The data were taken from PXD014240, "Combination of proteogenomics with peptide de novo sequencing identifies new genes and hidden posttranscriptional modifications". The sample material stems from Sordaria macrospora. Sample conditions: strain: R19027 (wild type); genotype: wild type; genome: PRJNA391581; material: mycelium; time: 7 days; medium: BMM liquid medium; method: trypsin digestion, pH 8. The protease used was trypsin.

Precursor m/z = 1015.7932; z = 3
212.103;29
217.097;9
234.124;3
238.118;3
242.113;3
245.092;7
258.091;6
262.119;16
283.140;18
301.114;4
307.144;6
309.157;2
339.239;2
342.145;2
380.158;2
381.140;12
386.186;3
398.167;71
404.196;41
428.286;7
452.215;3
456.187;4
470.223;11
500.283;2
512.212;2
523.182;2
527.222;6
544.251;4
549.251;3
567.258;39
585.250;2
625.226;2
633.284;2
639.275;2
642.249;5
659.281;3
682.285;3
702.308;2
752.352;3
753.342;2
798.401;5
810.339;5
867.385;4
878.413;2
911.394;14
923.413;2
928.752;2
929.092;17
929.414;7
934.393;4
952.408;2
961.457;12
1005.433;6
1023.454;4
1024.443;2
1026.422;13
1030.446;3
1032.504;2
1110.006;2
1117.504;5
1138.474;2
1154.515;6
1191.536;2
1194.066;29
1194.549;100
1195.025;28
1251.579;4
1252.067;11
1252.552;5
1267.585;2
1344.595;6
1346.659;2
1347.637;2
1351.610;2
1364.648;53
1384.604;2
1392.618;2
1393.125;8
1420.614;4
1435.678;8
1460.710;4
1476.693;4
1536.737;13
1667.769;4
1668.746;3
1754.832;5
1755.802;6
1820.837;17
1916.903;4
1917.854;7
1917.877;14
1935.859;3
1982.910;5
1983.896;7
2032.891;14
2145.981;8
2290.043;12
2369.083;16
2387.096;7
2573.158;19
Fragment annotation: 307.144 y2 +C[Carbamidomethyl]K, 404.196 y3 +P, 567.258 y4 +Y, 682.285 y5 +D, 810.339 y7 +GA, 911.394 y8 +T, 1026.422 y9 +D, 1154.515 y10 +K, 1267.585 y11 +L, 1364.648 y12 +P, 1435.678 y13 +A, 1536.737 y14 +T, 1667.769 y15 +M, 1754.832 y16 +S, 1917.877 y17 +Y, 2032.891 y18 +D, 2145.981 y19 +I, 2290.043 y21 +GS, 2387.096 y22 +P, 1194.066 y22^2, 1251.579 y23^2 +D, 2573.158 y24 +A, 1392.618 y26^2 +PN, 928.752 y26^3, 262.119 b2 +FN, 544.251 b5 +PNA, 659.281 b6 +D, 386.186 y3-H2O, 549.251 y4-H2O, 1346.659 y12-H2O, 1347.637 y12-NH3, 2369.083 y22-H2O, 245.092 b2-NH3, 342.145 b3-NH3, 456.187 b4-NH3, 527.222 b5-NH3, 642.249 b6-NH3, 1110.006 b21-NH3^2, 234.124 a2, 212.103 NP internal, 242.113 PGS internal, 258.091 PC[Carbamidomethyl] internal, 283.140 PNA internal, 301.114 NAD internal, 339.239 PLK internal, 398.167 PNAD internal, 470.223 PGSID internal, 633.284 PGSIDY internal
Candidate sequences:
1) FNPNADPGSIDYSMTAPLKDTGADYPC[Carbamidomethyl]K, near certain
PTMs: carbamidomethylation on C27; Error: +1.5 ppm; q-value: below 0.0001; Protein's organism: Sordaria macrospora; Order not fixed by the main ion series: F1-N2, P3-N4, G8-S9, G22-A23, C27-K28